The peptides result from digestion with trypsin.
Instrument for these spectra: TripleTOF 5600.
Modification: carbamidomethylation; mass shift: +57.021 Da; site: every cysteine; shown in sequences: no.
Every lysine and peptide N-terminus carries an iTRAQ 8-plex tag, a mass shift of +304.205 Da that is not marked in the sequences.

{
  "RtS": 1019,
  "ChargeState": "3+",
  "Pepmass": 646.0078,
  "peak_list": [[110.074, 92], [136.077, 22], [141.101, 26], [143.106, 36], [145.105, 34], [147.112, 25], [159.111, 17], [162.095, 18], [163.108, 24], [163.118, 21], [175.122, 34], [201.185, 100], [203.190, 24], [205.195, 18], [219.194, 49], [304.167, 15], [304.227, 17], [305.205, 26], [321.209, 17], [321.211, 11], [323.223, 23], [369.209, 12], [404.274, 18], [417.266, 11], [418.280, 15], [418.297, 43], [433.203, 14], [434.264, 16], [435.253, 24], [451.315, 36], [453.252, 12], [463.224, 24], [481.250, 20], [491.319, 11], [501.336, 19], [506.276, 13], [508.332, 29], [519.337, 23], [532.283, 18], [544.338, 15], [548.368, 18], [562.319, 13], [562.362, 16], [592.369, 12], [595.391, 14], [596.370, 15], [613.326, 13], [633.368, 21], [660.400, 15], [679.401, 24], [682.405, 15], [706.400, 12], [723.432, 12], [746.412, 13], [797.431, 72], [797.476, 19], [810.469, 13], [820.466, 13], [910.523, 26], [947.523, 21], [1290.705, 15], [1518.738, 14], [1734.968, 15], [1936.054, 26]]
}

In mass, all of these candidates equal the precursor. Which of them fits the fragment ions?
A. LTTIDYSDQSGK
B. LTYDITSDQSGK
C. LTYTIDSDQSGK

Candidate B: LTYDITSDQSGK. Matching the b and y ions to the spectrum gives 6 for A, 9 for B and 7 for C.

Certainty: 99%
Peak labels: 136.077 [imm Y] | 418.297 [b1] | 451.315 [y1] | 491.319 [y2-17] | 501.336 [b2-18] | 508.332 [y2] | 519.337 [b2] | 682.405 [b3] | 706.400 [y4-17] | 723.432 [y4] | 797.431 [b4] | 910.523 [b5] | 1518.738 [y11]